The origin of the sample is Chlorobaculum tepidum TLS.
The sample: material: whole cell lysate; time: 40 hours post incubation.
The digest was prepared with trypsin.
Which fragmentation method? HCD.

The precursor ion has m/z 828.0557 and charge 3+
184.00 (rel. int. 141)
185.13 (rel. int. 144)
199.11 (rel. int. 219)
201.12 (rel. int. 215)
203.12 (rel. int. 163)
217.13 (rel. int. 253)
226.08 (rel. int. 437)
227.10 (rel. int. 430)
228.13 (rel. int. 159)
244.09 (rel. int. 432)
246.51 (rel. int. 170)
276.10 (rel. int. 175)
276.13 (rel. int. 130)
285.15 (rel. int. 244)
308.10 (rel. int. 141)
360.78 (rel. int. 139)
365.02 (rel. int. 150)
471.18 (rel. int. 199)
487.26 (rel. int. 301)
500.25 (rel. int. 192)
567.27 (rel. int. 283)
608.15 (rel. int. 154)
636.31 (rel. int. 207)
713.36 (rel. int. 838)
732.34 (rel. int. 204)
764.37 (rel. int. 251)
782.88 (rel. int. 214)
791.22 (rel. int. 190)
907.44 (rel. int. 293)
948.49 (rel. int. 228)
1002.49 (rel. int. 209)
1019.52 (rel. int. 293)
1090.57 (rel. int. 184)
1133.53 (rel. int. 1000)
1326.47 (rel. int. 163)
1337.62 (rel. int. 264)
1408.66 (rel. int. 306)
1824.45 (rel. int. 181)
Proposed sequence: ENFPEMGIGVAGFPEGHPETPNR [90%]
Modifications: none | Theoretical neutral mass: 2481.1383 Da | Mass error: +2.8 ppm
Peak assignments:
* 487.26 = y4
* 713.36 = y6
* 907.44 = y8
* 1133.53 = y10
* 567.27 = y10 2+
* 1337.62 = y12
* 1408.66 = y13
* 782.88 = y15 2+
* 244.09 = b2
* 226.08 = b2-H2O
* 471.18 = b4-NH3
* 199.11 = internal TP
* 227.10 = internal PE
* 228.13 = internal GIG
* 276.13 = internal AGF
* 285.15 = internal GVAG
Probable second peptide in the scan: M[Oxidation]QQYAQQAIGEQAAALQAQFDR [z=3] - b2 276.10, y5 636.31, y6 764.37, y8 948.49, y9 1019.52, y10 1090.57